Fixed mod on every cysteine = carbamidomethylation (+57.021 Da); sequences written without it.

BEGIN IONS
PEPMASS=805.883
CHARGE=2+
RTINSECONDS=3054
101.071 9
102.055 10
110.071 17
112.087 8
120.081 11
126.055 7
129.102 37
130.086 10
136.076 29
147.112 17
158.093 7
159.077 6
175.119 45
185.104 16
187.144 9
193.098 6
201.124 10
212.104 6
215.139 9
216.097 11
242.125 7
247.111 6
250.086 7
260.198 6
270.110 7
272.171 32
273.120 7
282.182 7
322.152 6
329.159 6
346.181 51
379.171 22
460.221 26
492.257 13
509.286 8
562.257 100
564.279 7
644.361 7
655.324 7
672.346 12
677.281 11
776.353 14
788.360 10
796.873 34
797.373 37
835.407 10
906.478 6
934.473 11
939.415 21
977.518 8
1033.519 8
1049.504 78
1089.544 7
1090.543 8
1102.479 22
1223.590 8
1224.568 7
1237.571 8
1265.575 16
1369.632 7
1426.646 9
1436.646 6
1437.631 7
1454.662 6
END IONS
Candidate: [+27.9949]-RGPGLYYVDSEGNR
Certainty: very likely, 90%
Modifications: formylation on the N-terminus; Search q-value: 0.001; From protein: Proteasome subunit beta type-5 (PSMB5, P28074); Protein positions: 166-179; Taxon: Homo sapiens; Residues the ladder does not order: P3-L5, S10-E11, G12-N13
Annotation: 562.257 y5; 1049.504 b9; 346.181 y3; 175.119 y1; 797.373 p-NH3²⁺; 796.873 p-H2O²⁺; 136.076 immonium Y; 379.171 b4-NH3; 1102.479 y9; 939.415 y8; 185.104 b1; 1265.575 b11; 776.353 y7; 492.257 b5-NH3; 672.346 b6; 677.281 y6; 934.473 b8; 102.055 immonium E; 835.407 b7; 1426.646 y13; 112.087 immonium R-NH3; 509.286 b5; 158.093 y1-NH3; 242.125 b2; 1369.632 y12; 655.324 b6-NH3; 906.478 a8; 322.152 b3-NH3; 1436.646 b13; 212.104 int(GPG); 329.159 y3-NH3

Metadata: The analysed material came from Homo sapiens. Peptides were generated by digestion with trypsin. How were the spectra acquired? On Q Exactive Plus, using HCD.